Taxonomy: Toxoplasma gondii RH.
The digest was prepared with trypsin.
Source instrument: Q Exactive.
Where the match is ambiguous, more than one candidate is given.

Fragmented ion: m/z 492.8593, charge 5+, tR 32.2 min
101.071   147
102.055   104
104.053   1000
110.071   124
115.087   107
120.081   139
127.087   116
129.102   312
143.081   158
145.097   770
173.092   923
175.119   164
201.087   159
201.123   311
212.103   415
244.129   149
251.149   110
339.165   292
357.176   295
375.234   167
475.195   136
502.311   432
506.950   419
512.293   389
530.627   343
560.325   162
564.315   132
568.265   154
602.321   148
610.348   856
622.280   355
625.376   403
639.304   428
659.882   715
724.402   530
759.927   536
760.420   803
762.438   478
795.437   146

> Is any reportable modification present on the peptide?
No.

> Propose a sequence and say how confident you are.
QDLPNAMTAAEVTDKLHLHSIR
Match probability: 0.99
Other contenders: none found

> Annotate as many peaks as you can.
immonium M (104.053) | TA internal (173.092) | y10++ (610.348) | TA-CO internal (145.097) | y11++ (659.882) | y13++ (759.927) | y12++ (724.402) | y6 (762.438) | y8++ (502.311) | b6 (639.304) | y13+++ (506.950) | PN internal (212.103) | y5 (625.376) | y4 (512.293) | b6-NH3 (622.280) | y14+++ (530.627) | VT internal (201.123) | b3 (357.176) | b3-H2O (339.165) | y3 (375.234) | y1 (175.119) | AE internal (201.087) | AA internal (143.081) | b5 (568.265) | DK internal (244.129) | a1 (101.071) | y14++ (795.437) | y15+++ (564.315) | immonium H (110.071) | LH internal (251.149) | AA-CO internal (115.087) | immonium E (102.055)

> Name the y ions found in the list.
y1, y3, y4, y5, y6, y8, y10, y11, y12, y13, y14 and y15.

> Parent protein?
ADP-ribosylation factor (BN1205_055320, V5B319), residues 128 to 149.